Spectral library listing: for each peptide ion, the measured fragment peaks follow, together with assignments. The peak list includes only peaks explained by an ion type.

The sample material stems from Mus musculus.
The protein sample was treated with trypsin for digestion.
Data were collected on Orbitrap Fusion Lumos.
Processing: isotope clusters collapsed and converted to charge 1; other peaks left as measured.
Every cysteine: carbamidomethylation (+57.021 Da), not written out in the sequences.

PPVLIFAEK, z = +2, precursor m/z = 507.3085
102.055 5 immonium E
120.081 5 immonium F
129.102 11 y1-H2O
130.086 5 y1-NH3
147.113 11 y1
258.143 4 y2-H2O
276.156 6 y2
294.183 9 b3
347.192 4 y3
407.268 4 b4
520.354 6 b5
607.351 6 y5
667.414 8 b6
720.430 25 y6
738.454 6 b7
819.493 9 y7
916.552 84 y8
1013.602 100 prec
Assignment confidence: 90%